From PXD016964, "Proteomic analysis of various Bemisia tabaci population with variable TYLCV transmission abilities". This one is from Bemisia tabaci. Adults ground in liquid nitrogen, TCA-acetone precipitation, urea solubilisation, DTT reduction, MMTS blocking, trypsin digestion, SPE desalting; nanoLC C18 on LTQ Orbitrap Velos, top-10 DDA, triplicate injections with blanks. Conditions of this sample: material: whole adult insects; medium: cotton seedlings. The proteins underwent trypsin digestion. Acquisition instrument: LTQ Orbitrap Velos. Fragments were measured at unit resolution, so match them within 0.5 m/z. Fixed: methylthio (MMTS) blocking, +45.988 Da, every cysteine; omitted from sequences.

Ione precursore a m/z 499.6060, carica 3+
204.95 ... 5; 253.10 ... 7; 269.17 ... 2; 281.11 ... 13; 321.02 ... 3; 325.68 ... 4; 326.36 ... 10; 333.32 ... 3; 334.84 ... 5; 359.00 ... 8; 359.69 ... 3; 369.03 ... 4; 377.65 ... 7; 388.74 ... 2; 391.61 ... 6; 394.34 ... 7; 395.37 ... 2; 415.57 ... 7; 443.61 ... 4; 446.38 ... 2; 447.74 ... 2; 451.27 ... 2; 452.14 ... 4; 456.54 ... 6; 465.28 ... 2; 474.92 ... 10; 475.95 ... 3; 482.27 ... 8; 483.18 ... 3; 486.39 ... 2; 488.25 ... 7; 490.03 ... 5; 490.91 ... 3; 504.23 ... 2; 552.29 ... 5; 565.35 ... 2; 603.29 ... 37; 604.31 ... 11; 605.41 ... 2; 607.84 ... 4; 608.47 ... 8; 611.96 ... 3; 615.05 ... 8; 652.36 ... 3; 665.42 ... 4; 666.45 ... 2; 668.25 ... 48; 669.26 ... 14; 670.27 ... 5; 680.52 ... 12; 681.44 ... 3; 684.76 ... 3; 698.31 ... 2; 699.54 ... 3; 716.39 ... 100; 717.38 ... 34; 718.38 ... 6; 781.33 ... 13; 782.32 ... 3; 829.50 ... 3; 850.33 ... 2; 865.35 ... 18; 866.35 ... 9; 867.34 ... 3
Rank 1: HMVNWIIDNVKK [high, 99%]
PTMs: none | Calculated monoisotopic mass: 1495.7970 Da | Error: -0.5 ppm | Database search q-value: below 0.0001 | Protein match: ATP synthase subunit b (BEMITA_LOCUS9379, A0A9P0F666) | Measured neutral mass: 1495.796 Da
Annotation:
204.95 ... 5 [unassigned]; 253.10 ... 7 [unassigned]; 269.17 ... 2 [b2]; 281.11 ... 13 [unassigned]; 321.02 ... 3 [unassigned]; 325.68 ... 4 [unassigned]; 326.36 ... 10 [unassigned]; 333.32 ... 3 [unassigned]; 334.84 ... 5 [unassigned]; 359.00 ... 8 [unassigned]; 359.69 ... 3 [unassigned]; 369.03 ... 4 [unassigned]; 377.65 ... 7 [unassigned]; 388.74 ... 2 [unassigned]; 391.61 ... 6 [unassigned]; 394.34 ... 7 [unassigned]; 395.37 ... 2 [unassigned]; 415.57 ... 7 [unassigned]; 443.61 ... 4 [unassigned]; 446.38 ... 2 [unassigned]; 447.74 ... 2 [unassigned]; 451.27 ... 2 [unassigned]; 452.14 ... 4 [unassigned]; 456.54 ... 6 [unassigned]; 465.28 ... 2 [unassigned]; 474.92 ... 10 [unassigned]; 475.95 ... 3 [unassigned]; 482.27 ... 8 [b4]; 483.18 ... 3 [b4 isotope]; 486.39 ... 2 [unassigned]; 488.25 ... 7 [y4]; 490.03 ... 5 [unassigned]; 490.91 ... 3 [unassigned]; 504.23 ... 2 [unassigned]; 552.29 ... 5 [unassigned]; 565.35 ... 2 [y9(2+)]; 603.29 ... 37 [y5]; 604.31 ... 11 [y5 isotope]; 605.41 ... 2 [unassigned]; 607.84 ... 4 [unassigned]; 608.47 ... 8 [unassigned]; 611.96 ... 3 [unassigned]; 615.05 ... 8 [unassigned]; 652.36 ... 3 [unassigned]; 665.42 ... 4 [unassigned]; 666.45 ... 2 [unassigned]; 668.25 ... 48 [b5]; 669.26 ... 14 [b5 isotope]; 670.27 ... 5 [unassigned]; 680.52 ... 12 [y11(2+)]; 681.44 ... 3 [unassigned]; 684.76 ... 3 [unassigned]; 698.31 ... 2 [unassigned]; 699.54 ... 3 [unassigned]; 716.39 ... 100 [y6]; 717.38 ... 34 [y6 isotope]; 718.38 ... 6 [unassigned]; 781.33 ... 13 [b6]; 782.32 ... 3 [b6 isotope]; 829.50 ... 3 [y7]; 850.33 ... 2 [unassigned]; 865.35 ... 18 [unassigned]; 866.35 ... 9 [unassigned]; 867.34 ... 3 [unassigned]